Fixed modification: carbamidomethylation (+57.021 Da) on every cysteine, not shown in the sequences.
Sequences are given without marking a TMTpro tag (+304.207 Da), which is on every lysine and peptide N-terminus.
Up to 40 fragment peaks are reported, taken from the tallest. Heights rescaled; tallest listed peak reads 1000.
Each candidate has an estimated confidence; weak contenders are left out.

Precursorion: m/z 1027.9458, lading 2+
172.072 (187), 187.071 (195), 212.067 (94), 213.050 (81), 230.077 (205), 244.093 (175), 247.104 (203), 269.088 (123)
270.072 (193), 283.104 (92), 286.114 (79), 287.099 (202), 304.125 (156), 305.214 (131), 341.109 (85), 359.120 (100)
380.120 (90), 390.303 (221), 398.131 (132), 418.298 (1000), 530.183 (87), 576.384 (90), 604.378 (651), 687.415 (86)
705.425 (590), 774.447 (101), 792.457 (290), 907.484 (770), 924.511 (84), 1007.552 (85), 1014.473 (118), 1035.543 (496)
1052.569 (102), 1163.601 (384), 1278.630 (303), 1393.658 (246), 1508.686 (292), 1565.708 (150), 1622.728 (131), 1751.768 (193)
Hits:
- LWTSDQQDDDGGEGNN: very high
Chemical formula: C77[13C]7H124N22[15N]2O36
Calculated mass: 2053.8786 Da
Precursor error: -0.7 ppm
Neutral mass: 2053.877 Da
Order not shown by the fragments: none
Annotation: 418.298 b1, 907.484 b5, 604.378 b2, 705.425 b3, 1035.543 b6, 1163.601 b7, 1278.630 b8, 1508.686 b10, 792.457 b4, 1393.658 b9, 390.303 a1, 230.077 y2-NH3, 247.104 y2, 287.099 y3-NH3, 187.071 internal GE, 1751.768 b13, 172.072 internal GN, 244.093 internal DQ, 304.125 y3, 1565.708 b11, 305.214 cleaved tag, 1622.728 b12, 774.447 b4-H2O, 359.120 internal QDD, 576.384 a2, 530.183 y6-NH3, 687.415 b3-H2O, 1007.552 a6, 286.114 y3-H2O

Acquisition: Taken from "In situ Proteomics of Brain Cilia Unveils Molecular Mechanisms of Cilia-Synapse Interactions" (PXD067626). Sample species: Mus musculus. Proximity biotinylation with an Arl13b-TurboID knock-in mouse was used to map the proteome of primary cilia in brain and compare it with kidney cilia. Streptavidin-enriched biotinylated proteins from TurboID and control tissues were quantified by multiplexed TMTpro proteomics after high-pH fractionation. Experimental condition: extract: streptavidin-enriched biotinylated proteins. The proteins were cleaved with trypsin. Fragmentation = HCD.